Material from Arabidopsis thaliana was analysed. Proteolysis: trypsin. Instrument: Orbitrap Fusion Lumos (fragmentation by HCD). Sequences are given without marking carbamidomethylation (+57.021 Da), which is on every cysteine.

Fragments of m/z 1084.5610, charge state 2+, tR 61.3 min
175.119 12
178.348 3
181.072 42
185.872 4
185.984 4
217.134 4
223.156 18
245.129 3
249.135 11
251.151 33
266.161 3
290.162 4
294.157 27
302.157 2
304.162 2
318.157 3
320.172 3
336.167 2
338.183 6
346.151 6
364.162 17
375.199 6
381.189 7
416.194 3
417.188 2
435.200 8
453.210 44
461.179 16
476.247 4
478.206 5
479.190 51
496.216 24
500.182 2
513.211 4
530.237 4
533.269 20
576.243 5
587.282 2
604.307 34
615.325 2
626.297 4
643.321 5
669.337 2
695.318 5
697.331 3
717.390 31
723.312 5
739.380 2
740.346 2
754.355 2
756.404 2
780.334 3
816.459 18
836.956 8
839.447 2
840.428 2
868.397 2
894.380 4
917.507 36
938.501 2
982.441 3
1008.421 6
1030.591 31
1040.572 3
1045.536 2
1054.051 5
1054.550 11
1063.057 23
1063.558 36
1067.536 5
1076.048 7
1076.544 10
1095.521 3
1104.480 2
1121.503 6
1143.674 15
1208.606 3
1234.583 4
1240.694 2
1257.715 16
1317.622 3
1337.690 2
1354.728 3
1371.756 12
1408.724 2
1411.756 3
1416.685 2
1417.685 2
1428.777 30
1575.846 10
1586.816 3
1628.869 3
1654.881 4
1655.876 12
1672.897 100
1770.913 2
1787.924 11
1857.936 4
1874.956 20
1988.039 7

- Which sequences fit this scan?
  1) (+43.01)-HLSDPFGNNLLTVIAGTAER (90%)

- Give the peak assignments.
  * 175.119 = y1
* 181.072 = b1
* 217.134 = int(PF-CO)
* 245.129 = int(PF)
* 266.161 = a2
* 294.157 = b2
* 304.162 = y2
* 375.199 = y3
* 381.189 = b3
* 416.194 = int(PFGN)
* 476.247 = y4
* 478.206 = b4-H2O
* 496.216 = b4
* 530.237 = int(PFGNN)
* 533.269 = y5
* 587.282 = y6-NH3
* 604.307 = y6
* 643.321 = int(PFGNNL)
* 717.390 = y7
* 816.459 = y8
* 836.956 = y16(2+)
* 894.380 = b8-NH3
* 917.507 = y9
* 1008.421 = b9-NH3
* 1030.591 = y10
* 1076.048 = p-NH3(2+)
* 1076.544 = p-NH3(2+) iso1
* 1121.503 = b10-NH3
* 1143.674 = y11
* 1234.583 = b11-NH3
* 1240.694 = y12-NH3
* 1257.715 = y12
* 1354.728 = y13-NH3
* 1371.756 = y13
* 1411.756 = y14-NH3
* 1428.777 = y14
* 1575.846 = y15
* 1654.881 = y16-H2O
* 1655.876 = y16-NH3
* 1672.897 = y16
* 1770.913 = y17-NH3
* 1787.924 = y17
* 1857.936 = y18-NH3
* 1874.956 = y18
* 1988.039 = y19

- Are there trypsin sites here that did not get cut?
  None.

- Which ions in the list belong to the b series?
  b1, b2, b3 and b4.

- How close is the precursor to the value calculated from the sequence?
  Error +2.4 ppm vs. calculated m/z 1084.5584.

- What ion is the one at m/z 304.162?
  m/z 304.162 = y2; the last 2 residues (ER), charge 1+.